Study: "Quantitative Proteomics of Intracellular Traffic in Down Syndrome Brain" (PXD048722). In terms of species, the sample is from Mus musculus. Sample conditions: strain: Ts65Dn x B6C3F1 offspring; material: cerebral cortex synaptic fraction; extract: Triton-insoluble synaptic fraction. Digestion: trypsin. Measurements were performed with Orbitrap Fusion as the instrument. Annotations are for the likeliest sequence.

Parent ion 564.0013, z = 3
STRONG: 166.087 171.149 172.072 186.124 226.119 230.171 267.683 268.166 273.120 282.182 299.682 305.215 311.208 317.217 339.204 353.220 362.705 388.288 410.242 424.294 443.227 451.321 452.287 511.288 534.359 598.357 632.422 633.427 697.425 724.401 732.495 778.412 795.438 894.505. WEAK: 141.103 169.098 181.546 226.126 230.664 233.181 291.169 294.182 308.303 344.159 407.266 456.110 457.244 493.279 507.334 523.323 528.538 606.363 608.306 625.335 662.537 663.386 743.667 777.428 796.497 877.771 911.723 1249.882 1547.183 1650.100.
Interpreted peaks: y1 +K[+304.2071] = 451.321, y2 +M[+15.9949] = 598.357, y2^2 = 299.682, y3 +V = 697.425, y4 +V = 796.497, b3 +LGP = 268.166, b4 +A = 339.204, b5 +L = 452.287, b6 +A = 523.323, b9 +TGN = 795.438, b10 +V = 894.505, y2-64 = 534.359, y2-64^2 = 267.683, y2-17^2 = 291.169, y3-64 = 633.427, y4-64 = 732.495, b7-18 = 606.363, b8-18 = 663.386, b9-18 = 777.428, b9-17 = 778.412, a4 = 311.208, a5 = 424.294, GPA internal = 226.119, TGN internal = 273.120, PAL internal = 282.182, ATGN internal = 344.159, PALA internal = 353.220, PALATG internal = 511.288, intact tag = 305.215
Matches:
1) LGPALATGNVVVM[+15.9949]K[+304.2071]: 99%
PTMs: oxidation on M13 and a TMTpro tag on K14 | Molecular formula: C69[13C]7H133N17[15N]2O21S | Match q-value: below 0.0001 | From protein: Aldehyde dehydrogenase, mitochondrial (Aldh2, P47738) | Location: 198-211 | Measured neutral mass: 1688.982 Da | Stretches of unproven order: L1-P3, T7-N9